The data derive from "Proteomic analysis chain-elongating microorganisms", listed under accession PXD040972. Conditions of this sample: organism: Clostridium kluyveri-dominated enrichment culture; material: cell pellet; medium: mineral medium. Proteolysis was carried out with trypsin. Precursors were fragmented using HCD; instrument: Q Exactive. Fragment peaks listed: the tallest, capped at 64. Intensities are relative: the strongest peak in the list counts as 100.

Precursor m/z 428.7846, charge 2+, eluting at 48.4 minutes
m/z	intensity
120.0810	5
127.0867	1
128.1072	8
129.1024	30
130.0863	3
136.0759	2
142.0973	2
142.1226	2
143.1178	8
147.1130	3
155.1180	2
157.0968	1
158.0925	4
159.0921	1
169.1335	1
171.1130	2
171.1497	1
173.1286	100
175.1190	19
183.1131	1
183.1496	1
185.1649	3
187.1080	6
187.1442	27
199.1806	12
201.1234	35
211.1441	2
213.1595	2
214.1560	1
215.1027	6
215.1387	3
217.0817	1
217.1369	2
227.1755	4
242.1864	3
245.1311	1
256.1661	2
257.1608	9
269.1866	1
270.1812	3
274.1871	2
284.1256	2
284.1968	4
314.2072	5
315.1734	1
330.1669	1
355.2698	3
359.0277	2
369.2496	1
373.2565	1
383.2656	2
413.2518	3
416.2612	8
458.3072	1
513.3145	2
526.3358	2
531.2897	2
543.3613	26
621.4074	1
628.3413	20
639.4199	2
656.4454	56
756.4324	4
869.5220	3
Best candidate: TVLIGVVR
Certainty: very likely, 95%
Lower-ranked matches: -
Mods: none
Elemental formula: C39H73N11O10
Precursor error: +0.5 ppm
Intensity explained: 71%
Backbone bonds with an ion: 5 of 7
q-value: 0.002
Measured neutral mass: 855.555 Da
Order not shown by the fragments: T1-V2, I4-G5
Fragment annotation: 175.12 y1 +R; 274.19 y2 +V; 373.26 y3 +V; 543.36 y5 +IG; 656.45 y6 +L; 201.12 b2 +TV; 314.21 b3 +L; 158.09 y1-17; 257.16 y2-17; 413.25 y4-17; 526.34 y5-17; 639.42 y6-17; 183.11 b2-18; 173.13 a2; 129.10 int. GV-28; 143.12 int. IG-28; 157.10 int. GV; 171.11 int. IG; 185.16 int. VL-28; 199.18 int. LI-28; 213.16 int. VL; 227.18 int. LI; 256.17 int. GVV; 270.18 int. IGV; 284.20 int. LIG; 369.25 int. IGVV; 383.27 int. VLIG